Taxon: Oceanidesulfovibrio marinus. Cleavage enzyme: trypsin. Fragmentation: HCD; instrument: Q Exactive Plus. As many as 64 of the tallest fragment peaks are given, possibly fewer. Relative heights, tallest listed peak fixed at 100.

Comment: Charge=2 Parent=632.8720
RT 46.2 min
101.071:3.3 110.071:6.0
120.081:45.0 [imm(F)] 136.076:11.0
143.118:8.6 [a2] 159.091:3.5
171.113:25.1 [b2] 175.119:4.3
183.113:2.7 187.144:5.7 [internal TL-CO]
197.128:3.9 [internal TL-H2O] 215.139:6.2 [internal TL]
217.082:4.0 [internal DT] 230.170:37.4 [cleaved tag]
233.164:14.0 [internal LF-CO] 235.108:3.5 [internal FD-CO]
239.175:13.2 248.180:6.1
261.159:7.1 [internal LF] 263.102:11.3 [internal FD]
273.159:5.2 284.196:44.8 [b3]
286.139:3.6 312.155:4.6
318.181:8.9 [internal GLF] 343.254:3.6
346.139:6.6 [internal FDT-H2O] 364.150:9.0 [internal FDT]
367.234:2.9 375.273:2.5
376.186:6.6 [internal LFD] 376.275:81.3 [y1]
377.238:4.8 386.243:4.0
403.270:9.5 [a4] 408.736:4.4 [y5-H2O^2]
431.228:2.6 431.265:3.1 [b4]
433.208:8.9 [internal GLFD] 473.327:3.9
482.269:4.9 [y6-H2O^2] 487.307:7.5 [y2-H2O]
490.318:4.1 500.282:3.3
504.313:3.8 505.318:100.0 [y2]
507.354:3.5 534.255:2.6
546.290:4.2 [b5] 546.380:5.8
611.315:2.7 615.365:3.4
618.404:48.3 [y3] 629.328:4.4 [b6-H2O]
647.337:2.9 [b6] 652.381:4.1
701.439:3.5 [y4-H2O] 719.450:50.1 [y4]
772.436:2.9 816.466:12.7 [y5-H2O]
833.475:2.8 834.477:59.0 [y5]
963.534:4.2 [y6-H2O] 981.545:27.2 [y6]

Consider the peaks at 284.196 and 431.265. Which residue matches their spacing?
With a residue mass of 147.068, phenylalanine (F) matches the gap of 147.069.

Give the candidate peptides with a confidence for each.
1. LGLFDTLEK(tmt) (prob. 99%)